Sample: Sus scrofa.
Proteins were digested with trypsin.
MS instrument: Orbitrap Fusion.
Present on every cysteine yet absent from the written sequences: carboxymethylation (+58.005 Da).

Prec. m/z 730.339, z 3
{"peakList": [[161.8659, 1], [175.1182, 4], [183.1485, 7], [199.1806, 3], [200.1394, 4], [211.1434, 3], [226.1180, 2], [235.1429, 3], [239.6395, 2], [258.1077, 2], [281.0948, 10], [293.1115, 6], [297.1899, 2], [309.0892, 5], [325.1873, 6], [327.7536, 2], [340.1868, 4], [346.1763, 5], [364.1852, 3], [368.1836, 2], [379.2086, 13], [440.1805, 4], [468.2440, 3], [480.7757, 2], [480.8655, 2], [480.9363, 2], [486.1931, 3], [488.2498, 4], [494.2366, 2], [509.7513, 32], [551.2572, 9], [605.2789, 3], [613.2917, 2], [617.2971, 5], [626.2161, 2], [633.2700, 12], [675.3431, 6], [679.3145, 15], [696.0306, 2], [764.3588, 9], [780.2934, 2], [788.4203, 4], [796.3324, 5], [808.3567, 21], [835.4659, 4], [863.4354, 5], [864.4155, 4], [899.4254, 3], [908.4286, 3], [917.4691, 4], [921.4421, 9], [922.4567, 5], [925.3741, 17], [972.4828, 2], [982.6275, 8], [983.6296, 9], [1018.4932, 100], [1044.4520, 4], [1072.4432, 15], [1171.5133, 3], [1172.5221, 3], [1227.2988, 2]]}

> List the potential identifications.
1) FCPAGVYEFVPLEQGDGFR | almost certain

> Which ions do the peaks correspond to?
* 175.1182 = y1
* 183.1485 = int(PL-CO)
* 211.1434 = int(PL)
* 226.1180 = int(PAG)
* 258.1077 = int(EQ)
* 281.0948 = a2
* 293.1115 = int(YE)
* 309.0892 = b2
* 325.1873 = int(PAGV)
* 340.1868 = int(PLE)
* 379.2086 = y3
* 440.1805 = int(YEF)
* 468.2440 = int(PLEQ)
* 488.2498 = int(PAGVY)
* 494.2366 = y4
* 509.7513 = y9^2
* 551.2572 = y5
* 605.2789 = a6
* 633.2700 = b6
* 679.3145 = y6
* 796.3324 = b7
* 808.3567 = y7
* 921.4421 = y8
* 925.3741 = b8
* 1018.4932 = y9
* 1044.4520 = a9
* 1072.4432 = b9
* 1171.5133 = b10
* 1172.5221 = b10+i

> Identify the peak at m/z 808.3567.
At m/z 808.3567: y7, corresponding to the last 7 residues (EQGDGFR), charge 1+.

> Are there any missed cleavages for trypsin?
No missed sites.

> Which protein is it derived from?
Electron transfer flavoprotein-ubiquinone oxidoreductase, mitochondrial (ETFDH, P55931), residues 560 to 578.